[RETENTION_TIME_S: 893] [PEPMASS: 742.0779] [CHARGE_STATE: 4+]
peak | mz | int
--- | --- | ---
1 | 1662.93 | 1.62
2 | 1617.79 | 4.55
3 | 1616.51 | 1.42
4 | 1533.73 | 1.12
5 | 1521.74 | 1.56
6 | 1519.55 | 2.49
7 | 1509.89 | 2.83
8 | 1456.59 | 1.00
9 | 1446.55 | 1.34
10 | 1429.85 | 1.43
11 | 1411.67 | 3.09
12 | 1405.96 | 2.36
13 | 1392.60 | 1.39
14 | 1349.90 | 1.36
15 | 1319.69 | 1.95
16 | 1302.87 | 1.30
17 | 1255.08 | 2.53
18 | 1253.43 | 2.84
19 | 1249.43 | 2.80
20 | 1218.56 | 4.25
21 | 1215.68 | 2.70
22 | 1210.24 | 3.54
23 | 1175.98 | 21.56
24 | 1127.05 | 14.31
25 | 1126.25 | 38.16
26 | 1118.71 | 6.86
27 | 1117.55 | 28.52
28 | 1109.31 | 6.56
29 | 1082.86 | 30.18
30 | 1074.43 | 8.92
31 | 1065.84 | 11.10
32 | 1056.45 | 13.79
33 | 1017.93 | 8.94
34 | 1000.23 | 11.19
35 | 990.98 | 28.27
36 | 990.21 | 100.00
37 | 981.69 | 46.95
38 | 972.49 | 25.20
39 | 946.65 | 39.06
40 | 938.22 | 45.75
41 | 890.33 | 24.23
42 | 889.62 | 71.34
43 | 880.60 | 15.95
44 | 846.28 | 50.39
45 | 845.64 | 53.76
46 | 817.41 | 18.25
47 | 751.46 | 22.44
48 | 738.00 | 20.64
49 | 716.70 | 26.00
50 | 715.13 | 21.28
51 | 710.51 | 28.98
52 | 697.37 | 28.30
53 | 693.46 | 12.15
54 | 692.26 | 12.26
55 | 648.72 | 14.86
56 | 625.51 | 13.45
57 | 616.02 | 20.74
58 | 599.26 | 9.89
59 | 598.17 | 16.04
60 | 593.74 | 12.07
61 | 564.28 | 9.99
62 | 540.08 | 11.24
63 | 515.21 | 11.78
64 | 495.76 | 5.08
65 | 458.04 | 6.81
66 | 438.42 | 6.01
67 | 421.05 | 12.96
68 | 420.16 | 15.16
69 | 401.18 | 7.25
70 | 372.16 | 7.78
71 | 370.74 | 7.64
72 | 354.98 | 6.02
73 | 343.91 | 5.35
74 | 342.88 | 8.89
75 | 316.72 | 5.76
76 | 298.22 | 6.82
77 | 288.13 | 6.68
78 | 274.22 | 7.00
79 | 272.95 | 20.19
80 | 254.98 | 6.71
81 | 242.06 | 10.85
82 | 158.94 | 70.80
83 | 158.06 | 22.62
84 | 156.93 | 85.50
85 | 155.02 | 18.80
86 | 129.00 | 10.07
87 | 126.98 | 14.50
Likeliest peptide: GPSGTDTVSGQSNSGNNGNNGKDREDSWK (confidence 98%)
Modifications: none
Formula: C116H181N41O51
Theoretical neutral mass: 2964.2830 Da
Precursor error: -0.2 ppm
Matched intensity: 46%
Bonds covered: 14 of 28
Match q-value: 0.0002
Protein: Trinucleotide repeat-containing gene 6B protein (Tnrc6b, Q8BKI2)
Location: 467-495
Species: Mus musculus
What each peak is: [(126.98, "a2+"), (129.00, "y1-H2O+"), (155.02, "b2+"), (158.94, "Imm-W"), (242.06, "b3+"), (372.16, "a5+"), (420.16, "y3+"), (515.21, "b6+"), (564.28, "y15+++"), (598.17, "b7-H2O+"), (697.37, "b8-H2O+ or y19-H2O+++"), (715.13, "b8+ or b16-H2O++"), (817.41, "y14++"), (845.64, "y15++"), (880.60, "y16-H2O++"), (889.62, "y16++"), (946.65, "y17++"), (990.21, "y18++"), (1056.45, "b12-H2O+"), (1074.43, "b12+"), (1082.86, "y20++"), (1126.25, "y21++"), (1175.98, "y22++"), (1405.96, "y27++"), (1446.55, "b16+"), (1519.55, "y13+"), (1617.79, "b18+")]

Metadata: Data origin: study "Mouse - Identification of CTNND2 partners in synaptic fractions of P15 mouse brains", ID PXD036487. The origin of the sample is Mus musculus. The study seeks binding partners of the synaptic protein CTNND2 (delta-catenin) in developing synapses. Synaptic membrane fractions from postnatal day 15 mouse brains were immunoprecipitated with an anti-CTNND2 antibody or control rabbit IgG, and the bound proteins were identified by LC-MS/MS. The sample: strain: Swiss; material: brain synaptic membrane fraction; time: postnatal day 15. Protease used: trypsin. MS instrument: Orbitrap Fusion | fragmentation: HCD. Low-resolution MS/MS; allow 0.5 m/z on fragment masses.